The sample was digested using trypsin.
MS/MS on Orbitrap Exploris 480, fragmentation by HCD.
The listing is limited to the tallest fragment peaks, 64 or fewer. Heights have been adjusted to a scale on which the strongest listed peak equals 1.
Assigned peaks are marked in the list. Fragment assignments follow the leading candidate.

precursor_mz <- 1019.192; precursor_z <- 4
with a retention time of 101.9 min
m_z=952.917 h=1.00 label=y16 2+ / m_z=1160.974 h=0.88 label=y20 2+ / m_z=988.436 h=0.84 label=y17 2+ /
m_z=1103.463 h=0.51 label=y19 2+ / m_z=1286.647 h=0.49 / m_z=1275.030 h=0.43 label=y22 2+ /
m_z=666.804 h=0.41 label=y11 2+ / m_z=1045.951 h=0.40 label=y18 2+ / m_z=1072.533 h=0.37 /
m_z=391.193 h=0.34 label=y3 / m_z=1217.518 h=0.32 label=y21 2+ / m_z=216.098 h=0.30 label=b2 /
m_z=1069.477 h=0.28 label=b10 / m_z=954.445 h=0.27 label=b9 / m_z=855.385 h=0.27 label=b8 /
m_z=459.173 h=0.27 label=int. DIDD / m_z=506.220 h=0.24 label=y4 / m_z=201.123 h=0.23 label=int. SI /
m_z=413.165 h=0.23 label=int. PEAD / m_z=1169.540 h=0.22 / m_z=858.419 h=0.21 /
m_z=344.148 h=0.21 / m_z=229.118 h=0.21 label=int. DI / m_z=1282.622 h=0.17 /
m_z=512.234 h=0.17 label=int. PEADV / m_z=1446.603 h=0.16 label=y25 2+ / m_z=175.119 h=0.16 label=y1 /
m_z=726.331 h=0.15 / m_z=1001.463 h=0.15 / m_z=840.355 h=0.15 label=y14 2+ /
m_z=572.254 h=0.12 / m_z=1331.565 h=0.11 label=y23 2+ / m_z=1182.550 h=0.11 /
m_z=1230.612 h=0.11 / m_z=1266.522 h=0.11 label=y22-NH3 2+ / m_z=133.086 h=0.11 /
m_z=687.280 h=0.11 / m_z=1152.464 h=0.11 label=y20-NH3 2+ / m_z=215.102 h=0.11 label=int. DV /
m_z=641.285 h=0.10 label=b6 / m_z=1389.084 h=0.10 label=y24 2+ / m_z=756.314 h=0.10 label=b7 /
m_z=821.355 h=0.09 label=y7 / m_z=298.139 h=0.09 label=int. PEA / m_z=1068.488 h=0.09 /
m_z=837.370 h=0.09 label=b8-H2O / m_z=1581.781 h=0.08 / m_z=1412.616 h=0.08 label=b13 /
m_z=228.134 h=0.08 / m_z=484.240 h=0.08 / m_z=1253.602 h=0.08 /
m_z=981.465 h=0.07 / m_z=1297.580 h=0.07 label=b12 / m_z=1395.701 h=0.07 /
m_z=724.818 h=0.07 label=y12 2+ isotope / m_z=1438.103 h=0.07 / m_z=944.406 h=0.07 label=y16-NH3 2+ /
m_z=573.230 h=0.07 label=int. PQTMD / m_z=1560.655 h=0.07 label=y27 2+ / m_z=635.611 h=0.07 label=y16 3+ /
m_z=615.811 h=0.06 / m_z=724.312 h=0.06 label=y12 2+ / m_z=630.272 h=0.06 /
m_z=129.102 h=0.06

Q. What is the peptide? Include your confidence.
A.
1) SQQPEADVVDIDDLDLDDDAPQTMDERPESIDDSER - 99%

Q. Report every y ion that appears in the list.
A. y1, y3, y4, y7, y11, y12, y14, y16, y17, y18, y19, y20, y21, y22, y23, y24, y25 and y27.

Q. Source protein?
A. non-specific serine/threonine protein kinase (AXG93_2587s1380, A0A176WSA1), residues 537 to 572.

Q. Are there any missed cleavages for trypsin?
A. None were missed.

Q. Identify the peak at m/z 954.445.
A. At m/z 954.445 the ion is b9, which denotes the first 9 residues (SQQPEADVV), charge 1+.